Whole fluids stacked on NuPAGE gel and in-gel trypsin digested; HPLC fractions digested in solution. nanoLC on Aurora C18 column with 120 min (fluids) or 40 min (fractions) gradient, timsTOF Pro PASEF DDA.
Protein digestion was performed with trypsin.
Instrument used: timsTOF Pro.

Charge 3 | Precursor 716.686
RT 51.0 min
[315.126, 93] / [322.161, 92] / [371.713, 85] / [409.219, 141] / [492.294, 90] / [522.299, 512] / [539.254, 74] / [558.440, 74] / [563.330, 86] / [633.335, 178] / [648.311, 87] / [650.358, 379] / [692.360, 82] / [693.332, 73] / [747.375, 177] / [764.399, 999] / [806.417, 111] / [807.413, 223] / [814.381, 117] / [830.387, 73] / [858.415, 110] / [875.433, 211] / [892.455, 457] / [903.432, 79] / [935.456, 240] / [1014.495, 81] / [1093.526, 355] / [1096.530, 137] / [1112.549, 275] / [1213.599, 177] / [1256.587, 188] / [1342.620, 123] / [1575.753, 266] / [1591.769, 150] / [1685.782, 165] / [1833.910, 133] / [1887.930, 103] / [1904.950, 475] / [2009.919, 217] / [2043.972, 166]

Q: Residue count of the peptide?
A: 18 residues long.

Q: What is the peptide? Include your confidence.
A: NEALQHIETGYQNQLAYR [almost certain, 99%]

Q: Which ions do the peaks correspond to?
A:
- y6, 764.399
- y4, 522.299
- y16, 1904.950
- y7, 892.455
- y5, 650.358
- b10, 1093.526
- y9, 1112.549
- y13-17, 1575.753
- b8, 935.456
- y7-17, 875.433
- b11, 1256.587
- y5-17, 633.335
- y10, 1213.599
- y6-17, 747.375
- y3, 409.219
- y15, 1833.910
- y11, 1342.620
- b7, 806.417
- y16-17, 1887.930
- b3, 315.126
- int(LQHI), 492.294
- b5-17, 539.254
- b6, 693.332

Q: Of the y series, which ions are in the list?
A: y3, y4, y5, y6, y7, y9, y10, y11, y15 and y16.

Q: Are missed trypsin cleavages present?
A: None were missed.